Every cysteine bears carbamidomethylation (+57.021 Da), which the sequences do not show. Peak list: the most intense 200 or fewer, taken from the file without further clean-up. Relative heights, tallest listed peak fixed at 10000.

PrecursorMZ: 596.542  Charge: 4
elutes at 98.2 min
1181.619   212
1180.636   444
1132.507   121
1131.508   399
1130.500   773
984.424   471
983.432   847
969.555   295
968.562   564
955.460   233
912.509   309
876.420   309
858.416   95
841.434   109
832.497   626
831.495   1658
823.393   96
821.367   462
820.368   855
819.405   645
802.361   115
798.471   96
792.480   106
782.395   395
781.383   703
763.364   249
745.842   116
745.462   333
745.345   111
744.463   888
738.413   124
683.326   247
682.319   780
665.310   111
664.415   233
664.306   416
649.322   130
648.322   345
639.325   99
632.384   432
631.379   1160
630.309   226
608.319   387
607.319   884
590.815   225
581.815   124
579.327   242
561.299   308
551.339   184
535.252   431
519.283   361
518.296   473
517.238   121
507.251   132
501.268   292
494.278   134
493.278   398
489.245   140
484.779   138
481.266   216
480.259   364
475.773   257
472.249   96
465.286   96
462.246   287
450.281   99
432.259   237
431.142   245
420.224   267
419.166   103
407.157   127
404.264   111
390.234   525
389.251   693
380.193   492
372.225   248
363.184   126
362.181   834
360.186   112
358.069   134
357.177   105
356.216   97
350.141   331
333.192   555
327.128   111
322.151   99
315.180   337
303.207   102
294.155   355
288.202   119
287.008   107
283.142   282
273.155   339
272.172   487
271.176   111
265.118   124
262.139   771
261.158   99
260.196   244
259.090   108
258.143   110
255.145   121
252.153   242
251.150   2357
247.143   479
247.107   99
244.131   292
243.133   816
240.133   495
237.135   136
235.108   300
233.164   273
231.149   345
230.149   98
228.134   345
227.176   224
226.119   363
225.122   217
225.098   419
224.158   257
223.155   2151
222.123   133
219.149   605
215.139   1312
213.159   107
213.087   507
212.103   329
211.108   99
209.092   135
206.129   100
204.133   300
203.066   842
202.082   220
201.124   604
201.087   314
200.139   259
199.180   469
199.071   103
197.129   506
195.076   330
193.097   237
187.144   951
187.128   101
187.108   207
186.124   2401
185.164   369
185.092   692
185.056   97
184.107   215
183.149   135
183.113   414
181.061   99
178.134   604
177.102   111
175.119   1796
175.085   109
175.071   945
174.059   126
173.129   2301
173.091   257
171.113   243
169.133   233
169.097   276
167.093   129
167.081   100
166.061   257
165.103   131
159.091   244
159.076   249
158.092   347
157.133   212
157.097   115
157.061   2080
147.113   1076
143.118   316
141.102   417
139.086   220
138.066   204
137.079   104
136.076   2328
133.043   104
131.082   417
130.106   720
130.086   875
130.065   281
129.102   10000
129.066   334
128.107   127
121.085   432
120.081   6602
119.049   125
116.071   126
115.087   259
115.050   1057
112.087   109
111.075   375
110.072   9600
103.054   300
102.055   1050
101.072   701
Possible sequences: {"SDFGKFVLSSGKFYGDEEKDK": "very strong, 99%"}
Chemical formula: C108H159N25O36
Calculated monoisotopic mass: 2382.1380 Da
Share of listed intensity explained: 36%
Backbone bonds with an ion: 14 of 20
Source protein: Calreticulin (CALR, P27797)
Protein positions: 44-64
Protein's organism: Homo sapiens
Observed mass: 2382.139 Da
Residues whose order the peaks leave open: S1-D2, F3-G4, S9-K12, G15-D16
Fragment ions:
* 129.102 = y1-H2O
* 120.081 = immonium F
* 136.076 = immonium Y
* 147.113 = y1
* 102.055 = immonium E
* 175.071 = a2
* 130.086 = y1-NH3
* 820.368 = y7
* 983.432 = y8
* 203.066 = b2
* 682.319 = b6
* 1130.500 = y9
* 262.139 = y2
* 130.106 = y1-H2O M+1
* 781.383 = b7
* 333.192 = internal FGK
* 390.234 = y3
* 821.367 = y7 M+1
* 121.085 = immonium F M+1
* 535.252 = b5
* 664.306 = b6-H2O
* 1131.508 = y9 M+1
* 480.259 = internal FGKF
* 519.283 = y4
* 648.322 = y5
* 273.155 = internal SGK
* 501.268 = y4-H2O
* 244.131 = y2-H2O
* 420.224 = internal SGKF
* 372.225 = y3-H2O
* 683.326 = b6 M+1
* 431.142 = internal GDEE
* 432.259 = internal GKFV
* 630.309 = y5-H2O
* 481.266 = internal FGKF M+1
* 187.108 = y3-NH3^2
* 649.322 = y5 M+1
* 407.157 = b4
* 517.238 = b5-H2O
* 255.145 = internal SGK-H2O
* 1132.507 = y9 M+2
* 745.842 = y13^2 M+1
* 802.361 = y7-H2O
* 360.186 = internal SSGK
* 745.345 = y13^2
* 665.310 = b6-H2O M+1
* 137.079 = immonium Y M+1
* 185.056 = b2-H2O

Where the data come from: The material is from Homo sapiens. Experimental condition: strain: HUVEC (primary human umbilical vein endothelial cells); material: endothelial cells; extract: cytoplasmic protein fraction; treatment: untreated control; method: Q Exactive, data-dependent acquisition, label-free. The peptides come from proteins digested with trypsin. Fragmentation method: HCD.